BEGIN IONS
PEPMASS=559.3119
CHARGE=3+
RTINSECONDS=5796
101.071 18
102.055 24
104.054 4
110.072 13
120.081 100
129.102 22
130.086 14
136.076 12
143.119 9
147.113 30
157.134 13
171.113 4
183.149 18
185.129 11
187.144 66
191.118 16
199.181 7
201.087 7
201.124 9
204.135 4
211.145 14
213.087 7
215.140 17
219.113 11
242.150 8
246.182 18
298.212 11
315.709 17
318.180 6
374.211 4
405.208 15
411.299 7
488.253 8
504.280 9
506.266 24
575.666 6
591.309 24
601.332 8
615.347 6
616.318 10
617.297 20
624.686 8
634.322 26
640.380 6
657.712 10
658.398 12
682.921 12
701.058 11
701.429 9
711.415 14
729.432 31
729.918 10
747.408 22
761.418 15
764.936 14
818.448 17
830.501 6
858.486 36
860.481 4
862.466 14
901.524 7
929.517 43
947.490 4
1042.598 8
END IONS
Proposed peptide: FAIRGLAEALQMEVK, probability 99%
Error: +0.7 ppm
Intensity explained: 60%
From protein: 3-ketodihydrosphingosine reductase (Kdsr, Q6GV12)
Residues: 191-205
Protein's organism: Mus musculus
Precursor neutral mass: 1674.914 Da
Order not fixed by the main ion series: I3-L6, M12-E13
Fragment matches:
| m/z | ion |
|---|---|
| 101.07 | imm. Q |
| 102.06 | imm. E |
| 104.05 | imm. M |
| 120.08 | imm. F |
| 129.10 | y1-H2O |
| 130.09 | y1-NH3 |
| 143.12 | int. GL-CO |
| 147.11 | y1 |
| 157.13 | int. AI-CO |
| 171.11 | int. GL |
| 185.13 | int. AI |
| 191.12 | a2 |
| 201.09 | int. AE |
| 219.11 | b2 |
| 242.15 | int. LQ |
| 246.18 | y2 |
| 374.21 | y6++ |
| 488.25 | y4-H2O |
| 506.27 | y4 |
| 616.32 | y5-H2O |
| 617.30 | y5-NH3 |
| 634.32 | y5 |
| 658.40 | b6 |
| 729.43 | b7 |
| 747.41 | y6 |
| 764.94 | y14++ |
| 818.45 | y7 |
| 858.49 | b8 |
| 901.52 | a9 |
| 929.52 | b9 |
| 947.49 | y8 |
| 1042.60 | b10 |

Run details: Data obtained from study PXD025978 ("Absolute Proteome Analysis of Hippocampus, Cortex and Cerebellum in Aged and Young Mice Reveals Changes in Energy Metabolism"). Species of origin: Mus musculus. Experimental condition: strain: C57BL/10J; extract: SDS lysate, MED FASP LysC and trypsin digest. Peptides were produced with trypsin as the protease. MS instrument: Q Exactive HF | fragmentation: HCD.